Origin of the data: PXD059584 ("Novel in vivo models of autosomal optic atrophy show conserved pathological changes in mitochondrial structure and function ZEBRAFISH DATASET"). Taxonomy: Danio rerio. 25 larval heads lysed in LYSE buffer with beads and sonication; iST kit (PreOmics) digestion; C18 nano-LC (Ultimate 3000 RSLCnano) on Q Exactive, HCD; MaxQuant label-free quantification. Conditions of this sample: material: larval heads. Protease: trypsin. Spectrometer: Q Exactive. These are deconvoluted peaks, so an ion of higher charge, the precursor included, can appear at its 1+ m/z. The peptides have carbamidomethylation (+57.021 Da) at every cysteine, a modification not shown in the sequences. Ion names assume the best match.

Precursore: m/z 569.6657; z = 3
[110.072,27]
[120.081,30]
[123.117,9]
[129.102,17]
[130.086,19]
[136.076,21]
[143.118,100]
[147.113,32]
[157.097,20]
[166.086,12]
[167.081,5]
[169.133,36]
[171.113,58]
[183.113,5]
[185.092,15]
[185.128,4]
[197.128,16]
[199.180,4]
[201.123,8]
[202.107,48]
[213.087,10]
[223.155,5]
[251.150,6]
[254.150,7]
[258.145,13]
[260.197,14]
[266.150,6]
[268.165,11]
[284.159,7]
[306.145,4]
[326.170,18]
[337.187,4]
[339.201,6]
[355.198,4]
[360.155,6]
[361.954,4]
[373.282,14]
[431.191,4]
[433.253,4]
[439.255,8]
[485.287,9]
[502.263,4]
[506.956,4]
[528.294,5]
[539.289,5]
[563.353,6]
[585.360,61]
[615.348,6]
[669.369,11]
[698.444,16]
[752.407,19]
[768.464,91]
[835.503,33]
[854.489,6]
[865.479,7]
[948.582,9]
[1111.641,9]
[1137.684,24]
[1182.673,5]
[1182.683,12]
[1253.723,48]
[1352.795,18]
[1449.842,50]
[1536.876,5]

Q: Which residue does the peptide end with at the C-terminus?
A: K (lysine).

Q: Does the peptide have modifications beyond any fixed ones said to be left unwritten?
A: None.

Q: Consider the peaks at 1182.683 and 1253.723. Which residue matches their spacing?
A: gap=71.040; residue=alanine (A); residue mass=71.037

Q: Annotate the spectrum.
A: y1 at 147.11, y2 at 260.20, y3 at 373.28, y5 at 585.36, y6 at 698.44, y7 at 835.50, y8 at 948.58, y9 at 1111.64, y10 at 1182.68, y11 at 1253.72, y12 at 1352.80, y13 at 1449.84, y14 at 1536.88, b2 at 171.11, b3 at 258.15, b4 at 355.20, y1-H2O at 129.10, y1-NH3 at 130.09, b4-H2O at 337.19, a2 at 143.12, int(SP-CO) at 157.10, int(SP-H2O) at 167.08, int(PV-CO) at 169.13, int(LS-H2O) at 183.11, int(SP) at 185.09, int(PV) at 197.13, int(LS) at 201.12, int(PD) at 213.09, int(LH-CO) at 223.16, int(LH) at 251.15, int(SPV-H2O) at 266.15, int(PVA) at 268.17, int(SPV) at 284.16, int(AAY) at 306.15, int(IPD) at 326.17, int(PVAA) at 339.20, int(IPDI) at 439.26, int(PVAAY) at 502.26, int(PVAAYL) at 615.35, imm(H) at 110.07, imm(Y) at 136.08

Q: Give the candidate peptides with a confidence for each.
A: GLSPVAAYLHIPDIIK
Match probability: 0.99
Alternative assignments: none

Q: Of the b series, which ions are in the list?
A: b2, b3 and b4.